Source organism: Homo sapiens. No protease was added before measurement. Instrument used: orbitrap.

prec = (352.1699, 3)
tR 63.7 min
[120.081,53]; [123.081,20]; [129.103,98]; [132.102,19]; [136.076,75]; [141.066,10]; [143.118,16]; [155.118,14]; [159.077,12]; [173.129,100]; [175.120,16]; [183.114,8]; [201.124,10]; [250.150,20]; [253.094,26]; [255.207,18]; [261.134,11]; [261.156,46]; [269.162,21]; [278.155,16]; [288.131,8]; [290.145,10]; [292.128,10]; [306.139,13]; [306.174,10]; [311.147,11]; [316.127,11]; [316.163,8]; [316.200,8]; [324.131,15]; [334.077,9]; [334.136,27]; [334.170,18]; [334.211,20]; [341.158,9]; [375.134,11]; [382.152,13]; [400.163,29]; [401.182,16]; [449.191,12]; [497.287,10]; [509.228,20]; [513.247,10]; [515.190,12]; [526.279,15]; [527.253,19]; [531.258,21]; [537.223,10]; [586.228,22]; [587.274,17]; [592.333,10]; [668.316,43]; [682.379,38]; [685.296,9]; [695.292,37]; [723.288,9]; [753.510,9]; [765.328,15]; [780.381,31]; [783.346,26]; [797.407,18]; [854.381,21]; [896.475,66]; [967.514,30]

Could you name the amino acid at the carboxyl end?
Leucine or isoleucine (L/I)

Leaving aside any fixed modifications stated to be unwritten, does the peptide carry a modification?
None.

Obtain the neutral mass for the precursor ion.
1053.488 Da, which is the difference m/z − 1.00728 multiplied by 3.

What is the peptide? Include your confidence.
TVADHFDHI 99%

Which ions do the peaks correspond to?
132.102 = y1; 269.162 = y2; 531.258 = y4; 668.316 = y5; 783.346 = y6; 854.381 = y7; 201.124 = b2; 513.247 = y4-H2O; 765.328 = y6-H2O; 183.114 = b2-H2O; 173.129 = a2; 324.131 = int. ADH; 400.163 = int. DHF; 515.190 = int. DHFD; 537.223 = int. HFDH; 120.081 = imm(F)

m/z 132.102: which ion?
Peak m/z 132.102 -> y1: the last residue (I), charge 1+.

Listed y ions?
y1, y2, y4, y5, y6 and y7.

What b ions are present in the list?
b2.